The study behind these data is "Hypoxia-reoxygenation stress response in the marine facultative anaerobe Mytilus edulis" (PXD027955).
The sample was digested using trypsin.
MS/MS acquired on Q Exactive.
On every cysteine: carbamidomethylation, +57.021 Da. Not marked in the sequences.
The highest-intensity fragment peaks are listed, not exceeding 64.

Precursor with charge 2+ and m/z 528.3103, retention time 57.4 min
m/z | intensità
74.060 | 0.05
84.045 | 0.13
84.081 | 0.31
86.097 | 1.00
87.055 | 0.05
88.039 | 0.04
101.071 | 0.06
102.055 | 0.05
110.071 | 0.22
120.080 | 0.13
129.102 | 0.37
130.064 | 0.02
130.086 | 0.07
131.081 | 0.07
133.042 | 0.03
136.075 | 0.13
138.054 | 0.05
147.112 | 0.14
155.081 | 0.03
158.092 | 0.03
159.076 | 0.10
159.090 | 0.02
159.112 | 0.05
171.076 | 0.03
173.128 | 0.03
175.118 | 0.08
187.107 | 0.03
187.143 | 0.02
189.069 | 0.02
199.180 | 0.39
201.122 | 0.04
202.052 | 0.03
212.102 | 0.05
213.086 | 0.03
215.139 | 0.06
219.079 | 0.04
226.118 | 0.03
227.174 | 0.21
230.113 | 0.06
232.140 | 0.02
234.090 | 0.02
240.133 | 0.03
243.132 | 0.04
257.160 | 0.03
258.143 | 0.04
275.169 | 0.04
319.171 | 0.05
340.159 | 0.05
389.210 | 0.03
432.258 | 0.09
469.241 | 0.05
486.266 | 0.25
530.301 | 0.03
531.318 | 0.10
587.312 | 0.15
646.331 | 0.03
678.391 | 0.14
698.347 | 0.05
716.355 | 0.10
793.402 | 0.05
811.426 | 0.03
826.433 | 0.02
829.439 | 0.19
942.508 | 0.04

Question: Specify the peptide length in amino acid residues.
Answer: Residue count: 9.

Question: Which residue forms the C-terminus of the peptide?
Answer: Lysine (K)

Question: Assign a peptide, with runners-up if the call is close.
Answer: LLLETPNQK
Certainty: 99%

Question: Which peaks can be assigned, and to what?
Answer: 147.112 is y1, 275.169 is y2, 389.210 is y3, 486.266 is y4, 587.312 is y5, 716.355 is y6, 829.439 is y7, 227.174 is b2, 129.102 is y1-H2O, 130.086 is y1-NH3, 257.160 is y2-H2O, 258.143 is y2-NH3, 469.241 is y4-NH3, 698.347 is y6-H2O, 811.426 is y7-H2O, 199.180 is a2, 212.102 is internal PN, 215.139 is internal LE-CO, 243.132 is internal LE, 340.159 is internal PNQ, 74.060 is immonium T, 84.045 is immonium E-H2O, 84.081 is immonium K-NH3, 86.097 is immonium L/I, 87.055 is immonium N, 101.071 is immonium Q, 102.055 is immonium E

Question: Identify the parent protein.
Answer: KIF4 (MEDL_65382, A0A8S3V8A4), residues 634 to 642; number of other genes with the same peptide: 1.

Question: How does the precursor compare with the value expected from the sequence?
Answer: Calculated m/z 528.3084 implies an error of +3.6 ppm.

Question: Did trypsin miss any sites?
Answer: No site was missed.